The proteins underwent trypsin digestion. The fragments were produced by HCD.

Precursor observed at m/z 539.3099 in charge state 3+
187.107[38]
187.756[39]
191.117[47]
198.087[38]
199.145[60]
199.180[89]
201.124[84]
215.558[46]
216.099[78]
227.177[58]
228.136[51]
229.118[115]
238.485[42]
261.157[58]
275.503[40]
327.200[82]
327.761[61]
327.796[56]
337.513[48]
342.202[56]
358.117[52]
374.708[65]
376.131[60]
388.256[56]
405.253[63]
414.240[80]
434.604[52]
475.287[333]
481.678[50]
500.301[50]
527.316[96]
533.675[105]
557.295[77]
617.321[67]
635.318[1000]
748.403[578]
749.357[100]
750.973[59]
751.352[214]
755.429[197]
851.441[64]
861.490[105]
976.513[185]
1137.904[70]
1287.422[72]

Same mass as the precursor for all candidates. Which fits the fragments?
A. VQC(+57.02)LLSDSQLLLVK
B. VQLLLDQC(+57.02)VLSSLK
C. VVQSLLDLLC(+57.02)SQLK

C, namely VVQSLLDLLC(+57.02)SQLK.

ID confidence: very high, 99%
Assigned peaks:
int QS-H2O: 198.087
b2: 199.145
int LL-CO: 199.180
int SL: 201.124
int QS: 216.099
int LL: 227.177
int VQ: 228.136
int LD: 229.118
b3: 327.200
int LLD: 342.202
int C(+57.02)SQ-H2O: 358.117
y6++: 374.708
int C(+57.02)SQ: 376.131
y3: 388.256
b4: 414.240
y4: 475.287
b5: 527.316
y5: 635.318
y6: 748.403
b7: 755.429
y7: 861.490
y8: 976.513